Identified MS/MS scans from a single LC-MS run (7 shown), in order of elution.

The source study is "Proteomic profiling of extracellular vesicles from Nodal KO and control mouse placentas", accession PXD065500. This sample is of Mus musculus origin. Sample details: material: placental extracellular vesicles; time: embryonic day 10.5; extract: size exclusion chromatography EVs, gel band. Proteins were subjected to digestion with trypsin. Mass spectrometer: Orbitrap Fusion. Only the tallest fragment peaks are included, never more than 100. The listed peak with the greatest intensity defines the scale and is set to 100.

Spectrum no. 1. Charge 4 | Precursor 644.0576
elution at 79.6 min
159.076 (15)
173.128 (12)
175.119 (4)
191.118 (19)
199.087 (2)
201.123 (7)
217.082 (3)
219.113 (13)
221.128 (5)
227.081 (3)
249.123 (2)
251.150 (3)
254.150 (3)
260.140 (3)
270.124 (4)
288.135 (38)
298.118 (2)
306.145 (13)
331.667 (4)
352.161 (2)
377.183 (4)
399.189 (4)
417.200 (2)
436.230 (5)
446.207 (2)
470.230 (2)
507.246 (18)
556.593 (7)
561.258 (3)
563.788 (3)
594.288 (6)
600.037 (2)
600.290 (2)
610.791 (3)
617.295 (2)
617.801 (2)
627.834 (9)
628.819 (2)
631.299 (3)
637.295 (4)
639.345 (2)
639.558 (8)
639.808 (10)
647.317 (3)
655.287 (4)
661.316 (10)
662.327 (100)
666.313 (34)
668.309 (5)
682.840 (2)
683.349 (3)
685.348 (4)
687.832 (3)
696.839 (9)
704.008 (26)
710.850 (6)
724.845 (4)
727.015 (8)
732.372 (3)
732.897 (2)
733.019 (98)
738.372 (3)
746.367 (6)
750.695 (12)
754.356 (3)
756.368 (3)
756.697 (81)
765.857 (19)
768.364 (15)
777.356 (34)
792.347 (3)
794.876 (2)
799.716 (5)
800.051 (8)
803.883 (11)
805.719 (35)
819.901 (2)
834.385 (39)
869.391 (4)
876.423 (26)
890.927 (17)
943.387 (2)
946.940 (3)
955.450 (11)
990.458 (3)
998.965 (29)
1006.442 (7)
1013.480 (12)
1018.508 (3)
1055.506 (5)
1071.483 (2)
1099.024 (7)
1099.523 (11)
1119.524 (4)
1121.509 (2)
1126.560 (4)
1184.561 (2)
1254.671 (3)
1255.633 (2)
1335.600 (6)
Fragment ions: 159.076 (b2); 173.128 (internal-SL-CO); 175.119 (y1); 191.118 (internal-FA-CO); 201.123 (internal-SL); 217.082 (internal-SE); 219.113 (internal-FA); 221.128 (internal-TF-CO); 249.123 (internal-TF); 251.150 (internal-LH); 288.135 (b3-H2O); 306.145 (b3); 331.667 (y5²⁺); 352.161 (internal-HVD); 377.183 (b4); 417.200 (internal-SLSE); 436.230 (y3); 446.207 (b5-H2O); 507.246 (y8²⁺); 556.593 (y13³⁺); 563.788 (y9²⁺); 594.288 (y14³⁺); 627.834 (y10²⁺); 639.558 (prec-H2O⁴⁺); 639.808 (prec-NH3⁴⁺); 662.327 (y5); 666.313 (y16³⁺); 685.348 (y11²⁺); 704.008 (y17³⁺); 733.019 (y18³⁺); 756.697 (y19³⁺); 765.857 (y12²⁺); 777.356 (y6); 805.719 (y20³⁺); 834.385 (y13²⁺); 876.423 (y7); 890.927 (y14²⁺); 946.940 (y15-NH3²⁺); 955.450 (y15²⁺); 990.458 (y16-NH3²⁺); 998.965 (y16²⁺); 1013.480 (y8); 1055.506 (y17²⁺); 1099.024 (y18²⁺); 1099.523 (y18²⁺ M+1); 1126.560 (y9); 1254.671 (y10)
Peptide call: GTFASLSELHC[+58.0055]DKLHVDPENFR
Assignment confidence: 90%

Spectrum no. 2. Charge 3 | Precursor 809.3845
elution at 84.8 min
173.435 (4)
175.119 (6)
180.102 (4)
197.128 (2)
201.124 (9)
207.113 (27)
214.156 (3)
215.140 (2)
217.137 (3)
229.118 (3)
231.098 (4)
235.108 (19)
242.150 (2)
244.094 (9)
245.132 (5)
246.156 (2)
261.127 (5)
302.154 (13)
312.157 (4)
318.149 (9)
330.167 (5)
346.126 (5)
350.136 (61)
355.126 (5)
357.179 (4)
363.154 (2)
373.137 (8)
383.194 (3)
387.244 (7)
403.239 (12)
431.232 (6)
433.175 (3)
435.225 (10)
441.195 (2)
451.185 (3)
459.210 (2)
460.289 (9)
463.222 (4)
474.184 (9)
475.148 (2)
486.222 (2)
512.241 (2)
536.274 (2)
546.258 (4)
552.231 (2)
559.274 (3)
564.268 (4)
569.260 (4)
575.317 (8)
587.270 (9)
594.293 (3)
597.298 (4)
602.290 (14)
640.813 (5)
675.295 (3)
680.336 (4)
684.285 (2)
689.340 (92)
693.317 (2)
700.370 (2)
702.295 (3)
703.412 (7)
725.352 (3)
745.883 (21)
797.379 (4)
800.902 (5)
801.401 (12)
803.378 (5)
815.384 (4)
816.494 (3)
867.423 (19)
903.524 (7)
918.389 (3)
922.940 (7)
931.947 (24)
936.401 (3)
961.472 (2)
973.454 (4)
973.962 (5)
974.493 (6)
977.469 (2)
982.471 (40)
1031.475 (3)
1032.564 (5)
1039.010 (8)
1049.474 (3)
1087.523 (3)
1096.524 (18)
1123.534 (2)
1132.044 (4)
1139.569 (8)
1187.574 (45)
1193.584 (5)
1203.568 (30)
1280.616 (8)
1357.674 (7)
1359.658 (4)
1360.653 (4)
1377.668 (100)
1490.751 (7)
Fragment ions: 175.119 (y1); 197.128 (internal-LT-H2O); 201.124 (internal-SL); 207.113 (a2); 214.156 (internal-QL-CO); 215.140 (internal-LT); 229.118 (internal-DL); 231.098 (internal-TE); 235.108 (b2); 242.150 (internal-QL); 244.094 (internal-DQ); 246.156 (y2); 312.157 (internal-DLT-H2O); 330.167 (internal-DLT); 346.126 (internal-TED); 350.136 (b3); 355.126 (internal-EDQ-H2O); 357.179 (internal-DQL); 373.137 (internal-EDQ); 435.225 (a4); 459.210 (internal-DLTE); 460.289 (y4); 463.222 (b4); 474.184 (internal-TEDQ); 475.148 (internal-PSC[+58.0055]E); 486.222 (internal-EDQL); 536.274 (a5); 546.258 (b5-H2O); 564.268 (b5); 575.317 (y5); 597.298 (y10²⁺); 640.813 (y11²⁺); 675.295 (b6-H2O); 680.336 (y12-H2O²⁺); 689.340 (y12²⁺); 693.317 (b6); 703.412 (y6); 745.883 (y13²⁺); 800.902 (y14-H2O²⁺); 801.401 (y14-NH3²⁺); 803.378 (prec-H2O³⁺); 816.494 (y7); 867.423 (y15²⁺); 903.524 (y8); 918.389 (b8-H2O); 922.940 (y16-H2O²⁺); 931.947 (y16²⁺); 936.401 (b8); 973.454 (y17-H2O²⁺); 973.962 (y17-NH3²⁺); 982.471 (y17²⁺); 1031.475 (b9-H2O); 1032.564 (y9); 1039.010 (y18²⁺); 1049.474 (b9); 1087.523 (y19-H2O²⁺); 1096.524 (y19²⁺); 1123.534 (y20-NH3²⁺); 1132.044 (y20²⁺); 1193.584 (y10); 1280.616 (y11); 1359.658 (y12-H2O); 1360.653 (y12-NH3); 1377.668 (y12); 1490.751 (y13)
Peptide call: YADLTEDQLPSC[+58.0055]ESLKDTIAR
Assignment confidence: 90%
Taxon: Mus musculus

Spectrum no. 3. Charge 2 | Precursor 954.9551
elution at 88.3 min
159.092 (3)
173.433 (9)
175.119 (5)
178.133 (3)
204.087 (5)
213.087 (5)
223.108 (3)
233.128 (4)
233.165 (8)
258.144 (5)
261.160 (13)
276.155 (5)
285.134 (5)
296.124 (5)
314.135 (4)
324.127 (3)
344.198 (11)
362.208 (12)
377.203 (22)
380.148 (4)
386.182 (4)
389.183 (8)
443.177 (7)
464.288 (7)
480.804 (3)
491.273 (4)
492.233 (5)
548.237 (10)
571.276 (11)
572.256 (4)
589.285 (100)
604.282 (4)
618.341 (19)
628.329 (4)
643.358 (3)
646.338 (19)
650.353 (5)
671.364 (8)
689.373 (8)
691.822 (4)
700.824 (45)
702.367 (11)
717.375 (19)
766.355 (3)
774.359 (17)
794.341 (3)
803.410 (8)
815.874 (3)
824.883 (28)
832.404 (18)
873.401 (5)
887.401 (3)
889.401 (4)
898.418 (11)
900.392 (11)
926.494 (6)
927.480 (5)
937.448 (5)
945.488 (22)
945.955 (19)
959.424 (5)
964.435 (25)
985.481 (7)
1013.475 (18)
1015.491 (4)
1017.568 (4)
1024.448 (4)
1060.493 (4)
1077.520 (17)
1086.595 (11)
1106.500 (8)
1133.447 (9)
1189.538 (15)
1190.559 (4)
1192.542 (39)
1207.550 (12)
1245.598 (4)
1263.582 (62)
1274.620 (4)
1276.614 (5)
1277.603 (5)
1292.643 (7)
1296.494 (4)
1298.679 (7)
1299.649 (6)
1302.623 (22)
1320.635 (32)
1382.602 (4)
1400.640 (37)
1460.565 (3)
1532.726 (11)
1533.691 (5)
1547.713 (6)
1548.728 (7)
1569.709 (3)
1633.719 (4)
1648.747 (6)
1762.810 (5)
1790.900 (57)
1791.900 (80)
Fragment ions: 213.087 (internal-PD); 233.165 (a2); 258.144 (y2-H2O); 261.160 (b2); 276.155 (y2); 285.134 (internal-FH); 296.124 (internal-PDT-H2O); 314.135 (internal-PDT); 324.127 (internal-HAD); 344.198 (b3-H2O); 362.208 (b3); 377.203 (y3); 386.182 (internal-TFH); 443.177 (internal-PDTE); 491.273 (b4-H2O); 492.233 (y4); 571.276 (y5-H2O); 572.256 (y5-NH3); 589.285 (y5); 604.282 (b10²⁺); 618.341 (a5); 628.329 (b5-H2O); 646.338 (b5); 689.373 (a6); 691.822 (y12-H2O²⁺); 700.824 (y12²⁺); 702.367 (y6); 717.375 (b6); 774.359 (y13²⁺); 803.410 (y7); 815.874 (y14-H2O²⁺); 824.883 (y14²⁺); 832.404 (b7); 898.418 (y15²⁺); 927.480 (b8-H2O); 945.488 (b8); 945.955 (prec-H2O²⁺); 964.435 (y8); 1060.493 (y9-NH3); 1077.520 (y9); 1106.500 (b9); 1189.538 (b10-H2O); 1190.559 (b10-H2O M+1); 1192.542 (y10); 1207.550 (b10); 1263.582 (y11); 1292.643 (a11); 1302.623 (b11-H2O); 1320.635 (b11); 1400.640 (y12); 1532.726 (b13); 1547.713 (y13); 1548.728 (y13 M+1); 1648.747 (y14); 1762.810 (b15)
Peptide call: LFTFHADIC[+58.0055]TLPDTEK
Assignment confidence: 90%
Taxon: Bos taurus

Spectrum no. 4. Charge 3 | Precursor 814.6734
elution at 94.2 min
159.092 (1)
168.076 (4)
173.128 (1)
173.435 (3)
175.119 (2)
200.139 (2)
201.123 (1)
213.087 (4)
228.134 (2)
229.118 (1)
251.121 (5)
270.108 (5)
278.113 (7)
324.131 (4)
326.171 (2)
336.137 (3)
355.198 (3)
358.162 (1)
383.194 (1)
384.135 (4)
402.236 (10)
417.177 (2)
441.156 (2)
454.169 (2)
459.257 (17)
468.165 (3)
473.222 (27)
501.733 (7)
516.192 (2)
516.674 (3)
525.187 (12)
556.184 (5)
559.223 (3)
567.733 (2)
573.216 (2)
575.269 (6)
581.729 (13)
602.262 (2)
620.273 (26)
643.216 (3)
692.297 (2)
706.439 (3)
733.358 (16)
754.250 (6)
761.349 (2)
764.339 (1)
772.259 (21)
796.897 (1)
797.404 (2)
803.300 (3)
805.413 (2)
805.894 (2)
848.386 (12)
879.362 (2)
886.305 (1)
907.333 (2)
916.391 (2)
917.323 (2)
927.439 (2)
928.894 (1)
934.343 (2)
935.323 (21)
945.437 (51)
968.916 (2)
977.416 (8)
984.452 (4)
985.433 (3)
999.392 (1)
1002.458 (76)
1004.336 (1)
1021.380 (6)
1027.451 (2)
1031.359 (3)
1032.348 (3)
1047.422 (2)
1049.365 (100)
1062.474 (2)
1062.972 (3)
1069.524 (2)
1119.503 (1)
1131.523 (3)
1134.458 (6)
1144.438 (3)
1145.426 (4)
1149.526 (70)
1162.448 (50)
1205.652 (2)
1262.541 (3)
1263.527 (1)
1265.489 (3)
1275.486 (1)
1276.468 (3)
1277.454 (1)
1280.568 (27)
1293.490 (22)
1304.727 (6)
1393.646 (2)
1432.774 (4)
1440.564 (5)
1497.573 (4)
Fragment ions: 200.139 (internal-NI-CO); 201.123 (internal-DI-CO); 213.087 (internal-PD); 228.134 (internal-NI); 229.118 (internal-DI); 270.108 (internal-GPD); 278.113 (internal-YN); 326.171 (internal-PDI); 336.137 (internal-MFG); 383.194 (internal-GPDI); 384.135 (b3); 402.236 (y4); 417.177 (internal-FGPD); 441.156 (b4); 459.257 (y5); 468.165 (b8²⁺); 473.222 (y9²⁺); 501.733 (y10²⁺); 516.674 (b9-NH3²⁺); 525.187 (b9²⁺); 556.184 (b5); 573.216 (b10-NH3²⁺); 575.269 (y11²⁺); 581.729 (b10²⁺); 602.262 (y6-H2O); 620.273 (y6); 643.216 (b6); 733.358 (y7); 754.250 (b7-H2O); 772.259 (b7); 848.386 (y8); 907.333 (a8); 935.323 (b8); 945.437 (y9); 984.452 (y10-H2O); 985.433 (y10-NH3); 1002.458 (y10); 1021.380 (a9); 1031.359 (b9-H2O); 1032.348 (b9-NH3); 1049.365 (b9); 1131.523 (y11-H2O); 1134.458 (a10); 1144.438 (b10-H2O); 1145.426 (b10-NH3); 1149.526 (y11); 1162.448 (b10); 1265.489 (a11); 1275.486 (b11-H2O); 1276.468 (b11-NH3); 1277.454 (b11-NH3 M+1); 1280.568 (y12); 1293.490 (b11); 1393.646 (y13); 1440.564 (b12); 1497.573 (b13)
Peptide call: DMHGDSEYNIMFGPDIC[+58.0055]GPGTK
Assignment confidence: 90%
Taxon: Mus musculus

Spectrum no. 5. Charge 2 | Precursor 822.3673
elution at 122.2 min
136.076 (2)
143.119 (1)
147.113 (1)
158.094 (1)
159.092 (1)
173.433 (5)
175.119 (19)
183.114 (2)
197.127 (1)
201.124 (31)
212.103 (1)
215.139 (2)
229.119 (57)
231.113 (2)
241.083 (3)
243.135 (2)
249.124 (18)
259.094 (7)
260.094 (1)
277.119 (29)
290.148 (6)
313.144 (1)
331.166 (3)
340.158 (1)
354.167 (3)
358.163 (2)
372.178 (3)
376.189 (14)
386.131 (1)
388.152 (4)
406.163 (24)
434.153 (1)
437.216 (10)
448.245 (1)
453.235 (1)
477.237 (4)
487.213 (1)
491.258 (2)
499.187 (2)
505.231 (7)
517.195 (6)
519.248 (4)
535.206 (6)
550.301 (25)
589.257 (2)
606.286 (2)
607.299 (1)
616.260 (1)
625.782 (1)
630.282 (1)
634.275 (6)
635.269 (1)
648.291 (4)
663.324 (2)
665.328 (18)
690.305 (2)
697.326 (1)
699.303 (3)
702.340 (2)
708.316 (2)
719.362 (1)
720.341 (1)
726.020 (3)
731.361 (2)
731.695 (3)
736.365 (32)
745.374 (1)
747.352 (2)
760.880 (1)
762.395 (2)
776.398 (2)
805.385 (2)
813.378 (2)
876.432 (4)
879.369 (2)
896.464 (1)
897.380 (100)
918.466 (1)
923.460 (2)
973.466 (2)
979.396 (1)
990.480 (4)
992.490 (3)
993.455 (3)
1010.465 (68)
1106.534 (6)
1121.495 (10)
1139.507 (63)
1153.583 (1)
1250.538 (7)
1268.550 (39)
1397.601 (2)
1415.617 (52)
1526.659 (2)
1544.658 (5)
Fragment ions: 158.094 (y1-NH3); 175.119 (y1); 201.124 (a2); 215.139 (internal-EL-CO); 229.119 (b2); 241.083 (internal-EE-H2O); 243.135 (internal-EL); 249.124 (internal-EF-CO); 259.094 (internal-EE); 260.094 (internal-EE M+1); 277.119 (internal-EF); 290.148 (y2); 354.167 (internal-EEL-H2O); 372.178 (internal-EEL); 376.189 (b3); 388.152 (internal-EFE-H2O); 406.163 (internal-EFE); 437.216 (y3); 477.237 (a4); 505.231 (b4); 519.248 (internal-FEEL); 535.206 (internal-EFEE); 550.301 (y4); 606.286 (a5); 616.260 (b5-H2O); 634.275 (b5); 635.269 (b5 M+1); 665.328 (y5); 699.303 (y11-H2O²⁺); 708.316 (y11²⁺); 719.362 (a6); 736.365 (y6); 747.352 (b6); 879.369 (y7-H2O); 897.380 (y7); 1010.465 (y8); 1121.495 (y9-H2O); 1139.507 (y9); 1250.538 (y10-H2O); 1268.550 (y10); 1397.601 (y11-H2O); 1415.617 (y11); 1526.659 (y12-H2O); 1544.658 (y12)
Peptide call: VEFEELC[+58.0055]ADLFDR
Assignment confidence: 90%
Taxon: Mus musculus

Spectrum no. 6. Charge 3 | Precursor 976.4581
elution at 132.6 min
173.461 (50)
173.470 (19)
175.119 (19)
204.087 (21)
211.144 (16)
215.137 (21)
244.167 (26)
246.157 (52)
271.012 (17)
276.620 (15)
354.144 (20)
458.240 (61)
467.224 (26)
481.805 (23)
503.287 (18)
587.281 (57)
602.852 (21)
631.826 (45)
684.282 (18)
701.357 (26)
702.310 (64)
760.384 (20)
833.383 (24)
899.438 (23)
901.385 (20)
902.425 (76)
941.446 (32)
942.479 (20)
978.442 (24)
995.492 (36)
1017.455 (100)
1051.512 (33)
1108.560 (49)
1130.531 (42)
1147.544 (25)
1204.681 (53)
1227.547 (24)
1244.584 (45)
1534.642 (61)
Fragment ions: 175.119 (y1); 215.137 (internal-TL); 246.157 (y2); 458.240 (y4); 587.281 (y5); 631.826 (b11-H2O²⁺); 702.310 (y6); 899.438 (b15²⁺); 902.425 (y8); 995.492 (b8); 1017.455 (y9); 1108.560 (b9); 1130.531 (y10); 1227.547 (y11-NH3); 1244.584 (y11); 1534.642 (y13)
Peptide call: YPNKYESIIATLC[+58.0055]ENLDSLDEPDAR
Assignment confidence: 90%
Taxon: Mus musculus

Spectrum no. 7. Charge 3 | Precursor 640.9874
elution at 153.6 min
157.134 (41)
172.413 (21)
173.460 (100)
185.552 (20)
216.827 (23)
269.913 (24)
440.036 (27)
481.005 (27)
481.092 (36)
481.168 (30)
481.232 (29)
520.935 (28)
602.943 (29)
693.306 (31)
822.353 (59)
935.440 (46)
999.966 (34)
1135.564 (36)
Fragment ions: 157.134 (a2); 693.306 (y6); 822.353 (y7); 935.440 (y8); 1135.564 (y10)
Peptide call: AIVDC[+58.0055]IISIIEENSESK
Assignment confidence: 90%
Taxon: Mus musculus